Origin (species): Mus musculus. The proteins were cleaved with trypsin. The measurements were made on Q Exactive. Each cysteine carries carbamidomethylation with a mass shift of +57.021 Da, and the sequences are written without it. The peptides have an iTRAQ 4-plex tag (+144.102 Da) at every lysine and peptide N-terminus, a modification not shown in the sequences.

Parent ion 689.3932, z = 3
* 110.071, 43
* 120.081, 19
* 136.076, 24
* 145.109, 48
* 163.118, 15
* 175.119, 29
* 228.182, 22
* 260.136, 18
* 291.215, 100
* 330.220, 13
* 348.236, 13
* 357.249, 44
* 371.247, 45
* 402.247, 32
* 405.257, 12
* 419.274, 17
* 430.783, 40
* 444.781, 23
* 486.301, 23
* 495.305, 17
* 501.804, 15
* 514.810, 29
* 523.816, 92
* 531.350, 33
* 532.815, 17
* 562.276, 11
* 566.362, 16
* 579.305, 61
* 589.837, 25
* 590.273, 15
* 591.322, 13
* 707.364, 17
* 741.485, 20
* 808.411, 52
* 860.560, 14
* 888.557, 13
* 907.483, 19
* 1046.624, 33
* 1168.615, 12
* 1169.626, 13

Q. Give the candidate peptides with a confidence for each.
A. NKPLFTGLVTQCQK - 90%

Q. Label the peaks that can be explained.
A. 291.215 is y1 | 523.816 is b7^2 | 579.305 is y3 | 808.411 is y5 | 145.109 is tag ion | 371.247 is b4^2 | 1046.624 is b7 | 531.350 is b2 | 402.247 is y2-NH3 | 514.810 is b7-H2O^2 | 486.301 is b6-H2O^2 | 444.781 is b5^2 | 741.485 is b4 | 907.483 is y6 | 120.081 is immonium F | 419.274 is y2 | 495.305 is b6^2 | 707.364 is y4 | 860.560 is a5 | 888.557 is b5 | 562.276 is y3-NH3

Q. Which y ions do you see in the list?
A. y1, y2, y3, y4, y5 and y6.